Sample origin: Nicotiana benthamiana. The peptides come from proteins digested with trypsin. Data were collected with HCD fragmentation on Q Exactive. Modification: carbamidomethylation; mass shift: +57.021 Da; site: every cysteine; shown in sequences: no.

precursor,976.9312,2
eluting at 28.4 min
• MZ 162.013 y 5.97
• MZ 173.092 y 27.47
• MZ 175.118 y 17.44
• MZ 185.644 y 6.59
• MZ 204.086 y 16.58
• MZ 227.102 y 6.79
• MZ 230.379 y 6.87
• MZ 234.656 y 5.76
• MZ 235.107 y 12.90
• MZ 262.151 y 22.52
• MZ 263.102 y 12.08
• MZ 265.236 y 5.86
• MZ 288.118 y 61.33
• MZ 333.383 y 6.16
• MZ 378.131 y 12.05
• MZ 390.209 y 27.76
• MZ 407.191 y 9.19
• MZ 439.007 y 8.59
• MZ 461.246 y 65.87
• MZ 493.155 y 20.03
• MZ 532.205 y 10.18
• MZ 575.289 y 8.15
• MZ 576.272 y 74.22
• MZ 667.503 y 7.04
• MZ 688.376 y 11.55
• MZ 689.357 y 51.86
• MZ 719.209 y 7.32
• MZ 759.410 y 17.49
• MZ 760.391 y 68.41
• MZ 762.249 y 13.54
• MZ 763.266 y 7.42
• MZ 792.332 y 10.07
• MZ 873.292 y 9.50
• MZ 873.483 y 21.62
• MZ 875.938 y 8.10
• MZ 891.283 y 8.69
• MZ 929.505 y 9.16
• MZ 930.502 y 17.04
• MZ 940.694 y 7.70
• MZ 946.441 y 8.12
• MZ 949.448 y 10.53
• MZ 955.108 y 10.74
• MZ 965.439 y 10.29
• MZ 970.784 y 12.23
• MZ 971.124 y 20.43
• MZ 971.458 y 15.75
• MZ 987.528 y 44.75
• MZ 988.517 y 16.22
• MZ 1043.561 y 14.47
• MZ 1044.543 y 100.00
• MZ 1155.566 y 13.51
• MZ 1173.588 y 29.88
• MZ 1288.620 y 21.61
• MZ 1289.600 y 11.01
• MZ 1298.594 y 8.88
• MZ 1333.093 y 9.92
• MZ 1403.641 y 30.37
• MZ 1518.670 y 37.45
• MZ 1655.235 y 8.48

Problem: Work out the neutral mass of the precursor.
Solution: Neutral mass: 1951.848 Da; formula: (m/z − 1.00728) × 2.

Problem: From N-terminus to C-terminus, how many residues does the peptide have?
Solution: Peptide length = 19 residues.

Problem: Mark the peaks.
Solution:
175.12 → y1+
262.15 → y2+
390.21 → y3+
461.25 → y4+
576.27 → y5+
689.36 → y6+
760.39 → y7+
873.48 → y8+
930.50 → y9+
987.53 → y10+
1044.54 → y11+
1173.59 → y12+
1288.62 → y13+
1403.64 → y14+
1518.67 → y15+
173.09 → b2+
288.12 → b3+
1155.57 → y12-H2O+
532.21 → b5-H2O+
762.25 → b7-H2O+
235.11 → int(DF-CO)
263.10 → int(DF)
378.13 → int(DFD)
493.16 → int(DFDD)

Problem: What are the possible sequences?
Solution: TADFDDDEGGGLALN[+0.9840]AQSR
Conf.: 0.98

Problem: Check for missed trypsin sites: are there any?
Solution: None.

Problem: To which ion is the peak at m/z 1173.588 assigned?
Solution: m/z 1173.588, ion y12+, the last 12 residues (EGGGLALNAQSR), charge 1+.